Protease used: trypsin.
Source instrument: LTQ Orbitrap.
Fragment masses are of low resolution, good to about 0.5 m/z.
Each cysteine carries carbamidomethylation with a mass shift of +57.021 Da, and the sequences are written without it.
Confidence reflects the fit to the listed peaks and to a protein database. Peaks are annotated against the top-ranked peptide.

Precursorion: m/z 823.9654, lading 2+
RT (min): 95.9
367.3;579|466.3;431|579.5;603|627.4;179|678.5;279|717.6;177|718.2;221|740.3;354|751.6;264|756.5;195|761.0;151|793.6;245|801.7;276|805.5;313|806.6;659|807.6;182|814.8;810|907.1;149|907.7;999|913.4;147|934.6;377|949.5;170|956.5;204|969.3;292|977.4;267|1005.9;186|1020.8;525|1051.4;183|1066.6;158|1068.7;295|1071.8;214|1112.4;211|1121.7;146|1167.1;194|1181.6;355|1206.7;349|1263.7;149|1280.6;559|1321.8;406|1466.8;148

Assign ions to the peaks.
907.7 [y8] | 814.8 [precursor-H2O^2+] | 579.5 [y5] | 367.3 [y3] | 1280.6 [b11] | 1020.8 [y9] | 466.3 [y4] | 1321.8 [y11] | 1181.6 [b10] | 740.3 [b6] | 1206.7 [y10] | 1068.7 [b9] | 678.5 [y6] | 793.6 [y7] | 718.2 [y12^2+] | 627.4 [b5] | 1263.7 [b11-NH3] | 1466.8 [b13]

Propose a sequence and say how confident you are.
1) VLIDWINDVLVGER(+6.02) [near certain, 99%]

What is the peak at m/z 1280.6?
m/z 1280.6, ion b11, the first 11 residues (VLIDWINDVLV), charge 1+.

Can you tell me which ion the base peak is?
Peak m/z 907.7 -> y8: the last 8 residues (NDVLVGER), charge 1+.

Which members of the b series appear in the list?
b5, b6, b9, b10, b11 and b13.